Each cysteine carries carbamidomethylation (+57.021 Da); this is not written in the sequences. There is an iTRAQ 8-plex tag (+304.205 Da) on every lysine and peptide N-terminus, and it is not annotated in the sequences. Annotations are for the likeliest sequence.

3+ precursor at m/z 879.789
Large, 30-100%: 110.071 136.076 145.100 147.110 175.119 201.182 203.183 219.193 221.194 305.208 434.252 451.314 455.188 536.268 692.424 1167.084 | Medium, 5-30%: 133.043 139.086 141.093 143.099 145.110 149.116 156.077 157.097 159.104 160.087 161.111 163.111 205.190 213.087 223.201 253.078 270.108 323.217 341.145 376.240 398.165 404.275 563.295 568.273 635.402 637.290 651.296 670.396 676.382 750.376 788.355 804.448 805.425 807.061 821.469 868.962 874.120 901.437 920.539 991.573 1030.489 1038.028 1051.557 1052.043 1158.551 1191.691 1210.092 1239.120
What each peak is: 175.12 is y1 +R, 536.27 is y4 +MMV, 651.30 is y5 +D, 788.36 is y6 +H, 901.44 is y7 +L, 1030.49 is y8 +E, 1158.55 is y9 +Q, 1038.03 is y14^2, 434.25 is b1 +E, 563.30 is b2 +E, 676.38 is b3 +L, 805.43 is b4 +E, 804.45 is b8^2, 868.96 is b9^2 +E, 1051.56 is b12^2 +LHD, 874.12 is parent-NH3^3, 110.07 is H immonium
Possible peptides:
#1 EELENKQQELHDMMVR [0.99]
Mods: only the fixed ones
Elemental formula: C97[13C]14H185N31[15N]2O36S2
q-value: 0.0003
Protein: Moesin/ezrin/radixin homolog 1 (C7M84_016573, A0A3R7PAT7)
Position in protein: 479-494
Precursor neutral mass: 2636.345 Da
Residues the ladder does not order: N5-Q7, M13-V15

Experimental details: The biological material was derived from Penaeus vannamei. Digestion was done with trypsin. The mass spectrometer used for acquisition was Q Exactive HF.